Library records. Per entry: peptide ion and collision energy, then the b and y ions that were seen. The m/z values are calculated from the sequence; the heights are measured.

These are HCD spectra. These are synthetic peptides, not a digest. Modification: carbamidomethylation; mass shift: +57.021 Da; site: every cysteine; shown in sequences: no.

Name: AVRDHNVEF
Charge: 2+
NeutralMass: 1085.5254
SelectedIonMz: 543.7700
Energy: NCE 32
Ion m/z      Abundance    Ion
166.086      7            y1
171.113      1            b2
290.154      7            b5^2+
295.129      2            y2
327.214      1            b3
347.175      100          b6^2+
396.709      31           b7^2+
442.241      4            b4
461.230      24           b8^2+
579.300      22           b5
693.343      20           b6
792.411      9            b7
916.427      2            y7
921.454      4            b8

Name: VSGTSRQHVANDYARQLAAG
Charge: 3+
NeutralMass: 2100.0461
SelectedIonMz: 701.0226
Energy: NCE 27
Ion m/z      Abundance    Ion
147.076      28           y2
187.108      15           b2
218.114      8            y3
427.217      100          b8^2+
476.752      75           b9^2+
512.270      56           b10^2+
569.292      22           b11^2+
588.310      2            b6
615.357      8            y6
626.805      45           b12^2+
686.394      18           y7
693.350      5            y13^2+
708.337      9            b13^2+
716.369      9            b7
743.855      6            b14^2+
821.906      8            b15^2+
835.430      5            y15^2+
849.458      33           y8
853.427      42           b8
878.945      11           y16^2+
885.935      14           b16^2+
929.469      7            y17^2+
942.477      27           b17^2+
952.496      3            b9
957.980      55           y18^2+
964.485      27           y9
977.996      63           b18^2+
1001.496     79           y19^2+
1078.528     38           y10
1149.565     73           y11
1248.633     8            y12

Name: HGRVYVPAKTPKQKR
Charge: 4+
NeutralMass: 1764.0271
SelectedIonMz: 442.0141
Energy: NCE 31
Ion m/z      Abundance    Ion
175.119      40           y1
280.187      7            y4^2+
307.164      25           b5^2+
328.714      88           y5^2+
351.889      22           y9^3+
356.698      45           b6^2+
370.545      42           b10^3+
379.238      18           y6^2+
405.224      21           b7^2+
440.743      17           b8^2+
443.285      7            y7^2+
445.595      15           b12^3+
478.804      10           y8^2+
504.791      34           b9^2+
527.330      74           y9^2+
530.979      7            b14^3+
543.330      28           y14^3+
555.314      22           b10^2+
559.367      23           y4
613.320      16           b5
656.420      100          y5
712.389      43           b6
757.468      13           y6
880.479      16           b8

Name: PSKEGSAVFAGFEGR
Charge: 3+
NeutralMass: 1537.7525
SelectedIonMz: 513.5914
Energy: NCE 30
Ion m/z      Abundance    Ion
157.097      2            b3^2+
175.119      3            y1
185.092      3            b2
232.140      10           y2
254.629      2            y4^2+
283.140      2            y5^2+
313.187      7            b3
318.659      4            y6^2+
329.164      5            b7^2+
361.183      12           y3
378.698      13           b8^2+
392.193      7            y7^2+
442.230      3            b4
452.232      6            b9^2+
487.751      3            b10^2+
499.251      3            b5
508.251      18           y4
516.261      2            b11^2+
565.273      100          y5
586.283      3            b6
636.310      69           y6
657.320      17           b7
721.357      3            y14^2+
756.389      22           b8
783.378      45           y7
882.447      2            y8
903.457      6            b9
1031.516     1            b11

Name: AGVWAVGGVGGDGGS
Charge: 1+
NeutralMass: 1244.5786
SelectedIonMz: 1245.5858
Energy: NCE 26
Ion m/z      Abundance    Ion
392.141      4            y5
414.214      12           b4
449.163      16           y6
485.251      48           b5
548.231      9            y7
584.319      43           b6
605.253      24           y8
641.341      13           b7
662.274      100          y9
698.362      39           b8
761.342      44           y10
797.430      51           b9
832.380      27           y11
854.452      7            b10
911.473      5            b11
1018.459     19           y12
1026.500     9            b12
1083.522     7            b13
1140.543     10           b14

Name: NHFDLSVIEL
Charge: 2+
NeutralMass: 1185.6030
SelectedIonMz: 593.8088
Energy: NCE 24
Ion m/z      Abundance    Ion
132.102      15           y1
252.109      3            b2
261.145      33           y2
357.664      1            b6^2+
374.229      16           y3
399.178      2            b3
407.198      15           b7^2+
463.740      38           b8^2+
473.297      1            y4
528.261      17           b9^2+
560.329      1            y5
627.289      15           b5
714.321      22           b6
813.389      100          b7
926.473      99           b8
1055.516     31           b9

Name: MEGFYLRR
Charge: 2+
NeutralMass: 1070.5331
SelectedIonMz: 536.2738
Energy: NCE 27
Ion m/z      Abundance    Ion
175.119      26           y1
261.090      20           b2
304.187      2            y4^2+
318.112      7            b3
331.220      2            y2
377.722      2            y5^2+
406.232      100          y6^2+
444.304      3            y3
465.180      3            b4
470.754      11           y7^2+
607.367      5            y4
628.244      1            b5
754.436      1            y5
811.457      7            y6
897.429      14           b7
940.500      2            y7